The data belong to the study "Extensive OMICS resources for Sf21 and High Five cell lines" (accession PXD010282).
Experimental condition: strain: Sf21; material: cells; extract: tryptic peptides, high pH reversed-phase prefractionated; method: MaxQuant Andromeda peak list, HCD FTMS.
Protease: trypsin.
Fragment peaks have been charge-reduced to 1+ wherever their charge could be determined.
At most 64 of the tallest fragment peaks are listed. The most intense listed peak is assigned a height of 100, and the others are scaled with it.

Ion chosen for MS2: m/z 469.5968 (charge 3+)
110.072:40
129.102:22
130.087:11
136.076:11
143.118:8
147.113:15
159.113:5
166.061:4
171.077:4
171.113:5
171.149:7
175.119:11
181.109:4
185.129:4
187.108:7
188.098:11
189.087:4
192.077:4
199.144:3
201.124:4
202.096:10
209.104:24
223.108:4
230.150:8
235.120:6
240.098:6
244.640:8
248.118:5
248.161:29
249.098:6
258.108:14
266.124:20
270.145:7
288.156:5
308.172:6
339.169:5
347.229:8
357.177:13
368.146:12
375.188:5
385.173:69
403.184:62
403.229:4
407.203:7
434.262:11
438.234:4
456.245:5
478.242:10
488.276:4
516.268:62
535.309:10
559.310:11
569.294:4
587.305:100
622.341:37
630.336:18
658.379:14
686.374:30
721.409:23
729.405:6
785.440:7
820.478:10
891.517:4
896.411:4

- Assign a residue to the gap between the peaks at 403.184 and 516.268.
  The residue matching the gap of 113.084 is leucine or isoleucine (L/I), residue mass 113.084.

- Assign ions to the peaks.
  {"587.305": "b5", "385.173": "b3-H2O", "403.184": "b3", "516.268": "b4", "110.072": "immonium H", "622.341": "y6", "686.374": "b6", "248.161": "y2", "721.409": "y7", "129.102": "y1-H2O", "266.124": "b2", "147.113": "y1", "658.379": "a6", "434.262": "y4", "559.310": "a5", "130.087": "y1-NH3", "535.309": "y5", "820.478": "y8", "202.096": "b3^2+", "143.118": "internal AV-CO", "347.229": "y3", "230.150": "y2-H2O", "270.145": "internal VST-H2O", "187.108": "internal VS", "171.149": "internal VV-CO", "785.440": "b7", "249.098": "b2-NH3", "171.113": "internal AV", "288.156": "internal VST", "159.113": "internal VS-CO", "248.118": "b2-H2O", "375.188": "a3", "891.517": "y9", "201.124": "internal VT", "189.087": "internal ST", "171.077": "internal ST-H2O", "488.276": "a4", "185.129": "internal IA", "569.294": "b5-H2O", "199.144": "internal VV"}

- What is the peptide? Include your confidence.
  HQHIAVVSTSVTK
Confidence: 99%
Next best: -

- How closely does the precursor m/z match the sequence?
  The calculated m/z equals 469.5965; accordingly, the error equals +0.6 ppm.

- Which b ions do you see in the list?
  b2, b3, b4, b5, b6 and b7.